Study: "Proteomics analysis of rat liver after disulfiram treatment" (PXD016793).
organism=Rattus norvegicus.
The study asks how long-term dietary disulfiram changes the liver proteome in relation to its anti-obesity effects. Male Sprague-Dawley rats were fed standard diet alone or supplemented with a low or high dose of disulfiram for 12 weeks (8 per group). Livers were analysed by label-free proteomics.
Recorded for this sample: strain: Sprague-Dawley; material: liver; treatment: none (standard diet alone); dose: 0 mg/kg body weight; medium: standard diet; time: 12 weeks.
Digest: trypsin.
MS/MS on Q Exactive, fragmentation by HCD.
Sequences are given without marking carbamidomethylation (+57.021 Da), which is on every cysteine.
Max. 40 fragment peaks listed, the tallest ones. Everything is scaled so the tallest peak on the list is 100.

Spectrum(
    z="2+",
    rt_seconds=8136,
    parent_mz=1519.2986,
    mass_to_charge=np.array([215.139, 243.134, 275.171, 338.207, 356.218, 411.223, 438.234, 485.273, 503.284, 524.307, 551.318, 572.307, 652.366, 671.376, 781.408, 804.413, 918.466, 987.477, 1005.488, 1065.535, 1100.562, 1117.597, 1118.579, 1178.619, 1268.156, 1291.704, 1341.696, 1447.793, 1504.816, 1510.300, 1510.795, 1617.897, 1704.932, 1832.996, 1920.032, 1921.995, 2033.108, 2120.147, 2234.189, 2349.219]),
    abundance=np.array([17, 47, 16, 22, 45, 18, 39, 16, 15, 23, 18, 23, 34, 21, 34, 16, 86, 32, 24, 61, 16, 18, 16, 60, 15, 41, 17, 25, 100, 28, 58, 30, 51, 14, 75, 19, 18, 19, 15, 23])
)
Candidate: ELLFSVDNSISQSIGGVILFHETLYQK 99%
Formula: C139H217N33O43 | Precursor mass error: +0.6 ppm | Backbone bonds with an ion: 20 of 26 | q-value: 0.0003 | Precursor neutral mass: 3036.583 Da
Fragment annotation:
- a2, 215.139
- b2, 243.134
- y2, 275.171
- b3-H2O, 338.207
- b3, 356.218
- y3, 438.234
- b4-H2O, 485.273
- b4, 503.284
- y4, 551.318
- b5-H2O, 572.307
- y5, 652.366
- b6-H2O, 671.376
- y6, 781.408
- b7, 804.413
- b9-H2O, 987.477
- b9, 1005.488
- y8, 1065.535
- b10-H2O, 1100.562
- y20++, 1117.597
- b10, 1118.579
- y9, 1178.619
- y23++, 1268.156
- y10, 1291.704
- y24++, 1341.696
- y12, 1447.793
- y13, 1504.816
- precursor-H2O++, 1510.300
- precursor-NH3++, 1510.795
- y14, 1617.897
- y15, 1704.932
- y16, 1832.996
- y17, 1920.032
- y18, 2033.108
- y20, 2234.189
- y21, 2349.219